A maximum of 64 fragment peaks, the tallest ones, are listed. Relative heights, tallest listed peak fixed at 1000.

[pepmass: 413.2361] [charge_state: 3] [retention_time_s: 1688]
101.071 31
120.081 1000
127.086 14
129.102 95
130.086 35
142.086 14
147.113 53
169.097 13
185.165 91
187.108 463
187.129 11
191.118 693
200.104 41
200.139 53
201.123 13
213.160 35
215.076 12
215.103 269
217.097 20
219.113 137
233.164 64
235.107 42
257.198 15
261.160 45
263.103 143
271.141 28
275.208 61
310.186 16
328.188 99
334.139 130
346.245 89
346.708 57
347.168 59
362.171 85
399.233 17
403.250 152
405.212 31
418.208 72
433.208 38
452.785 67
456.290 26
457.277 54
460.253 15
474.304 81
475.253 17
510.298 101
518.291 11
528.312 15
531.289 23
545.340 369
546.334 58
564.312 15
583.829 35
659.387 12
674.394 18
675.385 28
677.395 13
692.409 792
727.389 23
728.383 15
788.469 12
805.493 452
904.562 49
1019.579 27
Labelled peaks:
120.081	imm F
692.409	y6
191.118	a2
187.108	internal DV-CO
805.493	y7
545.340	y5
215.103	internal DV
403.250	y7++
263.103	internal FD
219.113	b2
334.139	b3
510.298	y9++
328.188	internal DVI
129.102	y1-H2O
185.165	internal VI-CO
346.245	y3
362.171	internal FDV
474.304	y4
418.208	internal FAQA
452.785	y8++
233.164	internal IF-CO
275.208	y2
346.708	y6++
457.277	y4-NH3
147.113	y1
200.139	internal AK
904.562	y8
261.160	internal IF
235.107	internal FD-CO
200.104	internal AQ
433.208	b4
213.160	internal VI
130.086	y1-NH3
583.829	y10++
101.071	imm Q
405.212	a4
271.141	internal AQA
675.385	y6-NH3
1019.579	y9
456.290	y4-H2O
399.233	internal AQAK
475.253	internal FDVI
257.198	y2-H2O
528.312	y5-NH3
460.253	internal IFAQ
788.469	y7-NH3
Putative peptide: AFDVIFAQAKK (99%)
Modified residues: none | Monoisotopic mass: 1236.6867 Da | Intensity explained: 95% | Bond coverage: 10 of 10 | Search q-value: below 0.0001 | Species: Akkermansia muciniphila | Residues whose order the peaks leave open: none

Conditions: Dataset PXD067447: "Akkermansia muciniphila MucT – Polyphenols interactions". The origin of the sample is Akkermansia muciniphila ATCC BAA-835. Conditions of this sample: strain: MucT (ATCC BAA-835); material: cells; medium: basal medium; treatment: vehicle control; time: 12 h. The proteins were cleaved with trypsin. Fragment spectra were generated by HCD and measured on Orbitrap Exploris 480.